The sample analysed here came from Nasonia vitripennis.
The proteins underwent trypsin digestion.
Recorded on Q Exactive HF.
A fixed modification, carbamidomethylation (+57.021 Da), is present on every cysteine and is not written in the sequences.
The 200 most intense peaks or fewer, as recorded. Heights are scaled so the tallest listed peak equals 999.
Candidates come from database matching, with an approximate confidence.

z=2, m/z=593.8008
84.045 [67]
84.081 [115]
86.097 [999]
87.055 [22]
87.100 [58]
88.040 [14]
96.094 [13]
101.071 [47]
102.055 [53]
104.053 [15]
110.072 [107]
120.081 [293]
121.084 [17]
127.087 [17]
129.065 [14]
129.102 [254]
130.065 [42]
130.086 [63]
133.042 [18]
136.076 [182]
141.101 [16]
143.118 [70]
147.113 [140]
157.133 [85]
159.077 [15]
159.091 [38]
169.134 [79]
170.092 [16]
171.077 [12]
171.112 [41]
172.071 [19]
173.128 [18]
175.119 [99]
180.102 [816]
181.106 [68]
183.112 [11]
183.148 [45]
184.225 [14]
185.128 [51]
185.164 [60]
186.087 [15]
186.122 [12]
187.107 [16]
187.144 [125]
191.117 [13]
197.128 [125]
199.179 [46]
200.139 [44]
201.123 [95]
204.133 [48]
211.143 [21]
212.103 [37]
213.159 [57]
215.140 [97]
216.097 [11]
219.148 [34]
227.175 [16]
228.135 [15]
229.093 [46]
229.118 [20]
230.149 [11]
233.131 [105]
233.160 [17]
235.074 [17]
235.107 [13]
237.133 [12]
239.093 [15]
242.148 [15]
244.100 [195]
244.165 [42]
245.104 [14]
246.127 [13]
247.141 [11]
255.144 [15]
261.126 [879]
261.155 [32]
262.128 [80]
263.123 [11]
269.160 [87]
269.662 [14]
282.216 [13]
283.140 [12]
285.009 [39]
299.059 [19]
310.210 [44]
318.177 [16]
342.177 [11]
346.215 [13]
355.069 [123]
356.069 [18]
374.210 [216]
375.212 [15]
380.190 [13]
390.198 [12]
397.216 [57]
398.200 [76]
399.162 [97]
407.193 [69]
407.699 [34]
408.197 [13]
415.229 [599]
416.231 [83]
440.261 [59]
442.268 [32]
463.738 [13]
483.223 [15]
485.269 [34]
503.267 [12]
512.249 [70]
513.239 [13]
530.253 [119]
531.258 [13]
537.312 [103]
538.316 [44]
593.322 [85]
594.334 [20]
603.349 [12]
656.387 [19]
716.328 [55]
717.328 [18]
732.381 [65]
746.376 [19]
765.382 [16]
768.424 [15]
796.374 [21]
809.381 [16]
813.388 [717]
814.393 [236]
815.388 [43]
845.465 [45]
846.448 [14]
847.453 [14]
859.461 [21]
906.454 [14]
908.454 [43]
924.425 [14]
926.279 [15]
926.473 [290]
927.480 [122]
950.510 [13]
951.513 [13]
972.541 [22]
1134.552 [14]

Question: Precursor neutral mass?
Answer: Neutral mass: 1185.587 Da; formula: (m/z − 1.00728) × 2.

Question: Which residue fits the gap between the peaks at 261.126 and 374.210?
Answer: Spacing 113.084 -> leucine or isoleucine (L/I), residue mass 113.084.

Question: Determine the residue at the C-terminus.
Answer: K = lysine.

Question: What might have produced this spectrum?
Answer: IM[Oxidation]LPWDPNGK [99%]

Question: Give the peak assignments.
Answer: 147.113 -> y1; 204.133 -> y2; 318.177 -> y3; 415.229 -> y4; 530.253 -> y5; 716.328 -> y6; 813.388 -> y7; 407.193 -> y7²⁺; 926.473 -> y8; 463.738 -> y8²⁺; 261.126 -> b2; 374.210 -> b3; 129.102 -> y1-H2O; 130.086 -> y1-NH3; 186.122 -> y2-H2O; 187.107 -> y2-NH3; 397.216 -> y4-H2O; 398.200 -> y4-NH3; 512.249 -> y5-H2O; 908.454 -> y8-H2O; 197.128 -> b2-CH4SO; 310.210 -> b3-CH4SO; 233.131 -> a2; 346.215 -> a3; 172.071 -> int. NG; 183.148 -> int. LP-CO; 211.143 -> int. LP; 212.103 -> int. PN; 399.162 -> int. PWD; 84.081 -> immonium K-NH3; 86.097 -> immonium L/I; 87.055 -> immonium N; 88.040 -> immonium D; 104.053 -> immonium M; 159.091 -> immonium W; 87.100 -> immonium L/I+i; 262.128 -> b2+i; 375.212 -> b3+i; 416.231 -> y4+i; 531.258 -> y5+i; 717.328 -> y6+i; 814.393 -> y7+i; 927.480 -> y8+i

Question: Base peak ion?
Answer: m/z: 86.097 | Ion: immonium L/I | Description: the immonium ion of leucine or isoleucine

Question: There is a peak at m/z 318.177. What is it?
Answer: The signal at m/z 318.177 is annotated y3: the last 3 residues (NGK), charge 1+.

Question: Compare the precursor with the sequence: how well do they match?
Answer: A theoretical m/z of 593.7999 puts the error at +1.5 ppm.